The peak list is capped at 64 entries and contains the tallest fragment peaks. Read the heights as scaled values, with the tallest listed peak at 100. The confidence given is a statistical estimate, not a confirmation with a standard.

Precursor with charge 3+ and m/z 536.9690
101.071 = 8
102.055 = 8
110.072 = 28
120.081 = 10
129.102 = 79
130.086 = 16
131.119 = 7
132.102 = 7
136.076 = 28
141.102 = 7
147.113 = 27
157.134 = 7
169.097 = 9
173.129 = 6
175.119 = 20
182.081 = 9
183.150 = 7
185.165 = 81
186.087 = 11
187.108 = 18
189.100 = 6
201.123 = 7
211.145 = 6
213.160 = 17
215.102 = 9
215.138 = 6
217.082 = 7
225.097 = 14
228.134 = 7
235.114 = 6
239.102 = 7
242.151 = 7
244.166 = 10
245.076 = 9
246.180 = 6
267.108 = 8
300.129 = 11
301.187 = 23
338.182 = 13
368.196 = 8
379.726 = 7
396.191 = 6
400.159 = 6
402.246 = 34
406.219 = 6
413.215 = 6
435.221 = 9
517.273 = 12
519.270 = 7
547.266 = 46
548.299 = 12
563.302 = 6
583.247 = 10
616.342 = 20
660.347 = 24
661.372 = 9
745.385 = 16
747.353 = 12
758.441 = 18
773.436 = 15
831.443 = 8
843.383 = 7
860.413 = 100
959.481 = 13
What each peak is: 147.11 (y1), 435.22 (y4), 548.30 (y5), 758.44 (y7), 379.73 (y7^2), 563.30 (y10^2), 129.10 (y1-H2O), 130.09 (y1-NH3), 102.06 (immonium E), 110.07 (immonium H)
Match: LKIEHETPLLNSSK (90%)
Mods: none
Chemical formula: C71H121N19O23
Calculated monoisotopic mass: 1607.8883 Da
Protein match: Actin patches distal protein 1 (APD1, P38281)
Protein's organism: Saccharomyces cerevisiae
Precursor neutral mass: 1607.885 Da

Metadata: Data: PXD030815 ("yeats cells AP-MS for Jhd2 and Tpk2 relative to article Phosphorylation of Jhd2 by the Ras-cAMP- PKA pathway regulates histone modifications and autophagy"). This sample is of Saccharomyces cerevisiae origin. The digesting enzyme was trypsin. Instrument: Q Exactive HF (fragmentation by HCD).